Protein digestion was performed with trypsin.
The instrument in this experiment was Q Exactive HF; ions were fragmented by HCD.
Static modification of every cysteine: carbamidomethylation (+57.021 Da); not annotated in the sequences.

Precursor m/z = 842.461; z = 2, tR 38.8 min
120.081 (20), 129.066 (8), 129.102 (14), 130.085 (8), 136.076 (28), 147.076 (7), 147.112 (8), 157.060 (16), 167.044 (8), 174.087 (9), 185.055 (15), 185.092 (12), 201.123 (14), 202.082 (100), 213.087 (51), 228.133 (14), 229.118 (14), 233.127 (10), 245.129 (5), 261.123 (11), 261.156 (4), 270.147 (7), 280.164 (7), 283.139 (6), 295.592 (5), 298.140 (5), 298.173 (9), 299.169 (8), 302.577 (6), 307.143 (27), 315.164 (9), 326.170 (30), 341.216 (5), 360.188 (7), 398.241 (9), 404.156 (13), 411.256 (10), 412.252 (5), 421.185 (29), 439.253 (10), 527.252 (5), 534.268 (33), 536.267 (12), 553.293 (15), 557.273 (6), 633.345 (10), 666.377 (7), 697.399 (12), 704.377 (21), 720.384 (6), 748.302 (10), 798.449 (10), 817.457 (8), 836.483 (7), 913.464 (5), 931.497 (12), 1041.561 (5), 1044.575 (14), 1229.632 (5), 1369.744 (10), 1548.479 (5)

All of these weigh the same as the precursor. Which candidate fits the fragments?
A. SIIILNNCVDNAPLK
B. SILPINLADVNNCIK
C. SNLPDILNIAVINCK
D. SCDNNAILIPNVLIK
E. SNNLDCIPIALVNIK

Pick C, SNLPDILNIAVINCK. How many b and y ions does each candidate match? 2 for A, 4 for B, 12 for C, 1 for D and 2 for E.

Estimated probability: 0.99
Fragment assignments:
129.10  y1-H2O
130.09  y1-NH3
147.11  y1
174.09  a2
185.06  b2-NH3
185.09  int PD-CO
201.12  int DI-CO
202.08  b2
213.09  int PD
228.13  int NL
229.12  int DI
298.14  b3-NH3
299.17  int NIA
307.14  y2
315.16  b3
326.17  int LPD
341.22  int ILN
398.24  int NIAV
404.16  y3-NH3
412.25  int LNIA
421.19  y3
439.25  int LPDI
534.27  y4
553.29  int PDILN
633.35  y5
666.38  int PDILNI
704.38  y6
817.46  y7
931.50  y8
1044.58  y9
1369.74  y12